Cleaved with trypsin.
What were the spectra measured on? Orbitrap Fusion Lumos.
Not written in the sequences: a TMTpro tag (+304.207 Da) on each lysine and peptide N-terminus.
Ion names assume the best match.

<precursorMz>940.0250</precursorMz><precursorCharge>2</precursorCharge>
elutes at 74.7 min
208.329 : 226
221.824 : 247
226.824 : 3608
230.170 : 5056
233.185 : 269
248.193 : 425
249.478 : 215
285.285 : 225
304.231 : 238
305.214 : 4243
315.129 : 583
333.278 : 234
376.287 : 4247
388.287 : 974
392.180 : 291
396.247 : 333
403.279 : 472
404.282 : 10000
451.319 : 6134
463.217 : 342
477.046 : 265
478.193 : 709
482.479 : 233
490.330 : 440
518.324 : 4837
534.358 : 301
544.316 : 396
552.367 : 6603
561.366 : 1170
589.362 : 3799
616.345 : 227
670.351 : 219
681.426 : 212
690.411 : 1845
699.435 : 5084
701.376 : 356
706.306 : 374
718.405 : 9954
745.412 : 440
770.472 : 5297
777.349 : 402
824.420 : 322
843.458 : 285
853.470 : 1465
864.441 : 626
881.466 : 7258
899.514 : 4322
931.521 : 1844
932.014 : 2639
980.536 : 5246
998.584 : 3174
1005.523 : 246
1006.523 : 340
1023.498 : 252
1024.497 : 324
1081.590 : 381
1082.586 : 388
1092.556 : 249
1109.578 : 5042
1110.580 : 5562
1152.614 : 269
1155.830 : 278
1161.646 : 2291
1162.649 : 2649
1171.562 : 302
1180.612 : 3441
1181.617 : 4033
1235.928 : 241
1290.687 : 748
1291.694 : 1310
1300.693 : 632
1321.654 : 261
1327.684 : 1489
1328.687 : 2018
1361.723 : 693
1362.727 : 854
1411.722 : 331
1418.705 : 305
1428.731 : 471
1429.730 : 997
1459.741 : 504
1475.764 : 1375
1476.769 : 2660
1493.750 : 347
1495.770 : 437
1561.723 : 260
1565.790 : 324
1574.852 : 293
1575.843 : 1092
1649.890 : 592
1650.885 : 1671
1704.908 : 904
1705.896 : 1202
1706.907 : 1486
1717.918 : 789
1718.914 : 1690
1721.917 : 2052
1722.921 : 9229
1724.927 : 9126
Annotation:
451.319,y1
552.367,y2
699.435,y3
770.472,y4
899.514,y5
998.584,y6
1161.646,y7
1290.687,y8
1361.723,y9
1475.764,y10
404.282,b1
518.324,b2
589.362,b3
718.405,b4
881.466,b5
980.536,b6
1109.578,b7
1180.612,b8
1327.684,b9
1428.731,b10
534.358,y2-H2O
681.426,y3-H2O
701.376,b4-NH3
864.441,b5-NH3
1092.556,b7-NH3
376.287,a1
490.330,a2
561.366,a3
690.411,a4
853.470,a5
1081.590,a7
1152.614,a8
931.521,p-NH3++
315.129,internal-NAE
392.180,internal-EYV
463.217,internal-AEYV
478.193,internal-NAEY
305.214,intact tag
1082.586,a7 iso1
1110.580,b7 iso1
1162.649,y7 iso1
1181.617,b8 iso1
1328.687,b9 iso1
1362.727,y9 iso1
Proposed sequence: VNAEYVEAFTK, 0.99
Calculated monoisotopic mass: 1878.0384 Da
Backbone bonds with an ion: 10 of 10
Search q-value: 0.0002
Observed mass: 1878.035 Da